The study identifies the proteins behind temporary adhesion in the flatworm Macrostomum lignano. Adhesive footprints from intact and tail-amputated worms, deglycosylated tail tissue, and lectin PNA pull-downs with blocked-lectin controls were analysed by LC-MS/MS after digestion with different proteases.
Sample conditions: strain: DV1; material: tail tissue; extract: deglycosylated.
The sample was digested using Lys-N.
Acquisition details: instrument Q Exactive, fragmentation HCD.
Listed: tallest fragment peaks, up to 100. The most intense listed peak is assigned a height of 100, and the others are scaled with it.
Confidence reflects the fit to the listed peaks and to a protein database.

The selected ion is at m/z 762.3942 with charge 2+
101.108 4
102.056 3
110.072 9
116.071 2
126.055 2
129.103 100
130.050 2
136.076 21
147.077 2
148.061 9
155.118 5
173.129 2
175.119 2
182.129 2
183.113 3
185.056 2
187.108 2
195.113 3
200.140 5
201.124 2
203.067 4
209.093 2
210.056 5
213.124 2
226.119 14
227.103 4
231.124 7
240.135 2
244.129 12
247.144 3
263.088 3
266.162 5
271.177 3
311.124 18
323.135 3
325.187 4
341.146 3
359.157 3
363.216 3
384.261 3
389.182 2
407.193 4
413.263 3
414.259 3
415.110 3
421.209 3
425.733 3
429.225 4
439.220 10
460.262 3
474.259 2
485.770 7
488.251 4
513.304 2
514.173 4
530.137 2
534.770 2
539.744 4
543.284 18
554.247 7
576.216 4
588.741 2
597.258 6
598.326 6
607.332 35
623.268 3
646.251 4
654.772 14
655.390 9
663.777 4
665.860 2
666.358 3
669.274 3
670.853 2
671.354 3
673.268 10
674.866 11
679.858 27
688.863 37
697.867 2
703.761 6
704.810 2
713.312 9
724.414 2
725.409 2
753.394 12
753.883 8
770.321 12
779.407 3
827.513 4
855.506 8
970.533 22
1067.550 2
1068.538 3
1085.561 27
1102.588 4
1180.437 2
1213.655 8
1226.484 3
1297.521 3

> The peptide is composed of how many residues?
Residues: 12.

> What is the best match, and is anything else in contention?
KQRLESIDDKYE - 99%

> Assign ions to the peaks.
  688.863 b11^2
  607.332 b10^2
  1085.561 b9
  679.858 b11-H2O^2
  970.533 b8
  136.076 immonium Y
  543.284 b9^2
  311.124 y2
  244.129 int. DK
  439.220 y3
  148.061 y1
  655.390 b5
  1213.655 b10
  753.883 prec-NH3^2
  855.506 b7
  554.247 y4
  485.770 b8^2
  598.326 b10-H2O^2
  101.108 a1
  827.513 a7
  407.193 int. DKY
  413.263 b3
  359.157 int. DDK
  1068.538 b9-NH3
  102.056 immonium E
  421.209 y3-H2O
  183.113 int. SI-H2O
  669.274 y5
  130.050 y1-H2O
  534.770 b9-NH3^2
  240.135 b2-NH3
  724.414 b6-H2O
  1067.550 b9-H2O
  201.124 int. SI
  173.129 int. SI-CO

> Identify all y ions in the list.
y1, y2, y3, y4 and y5.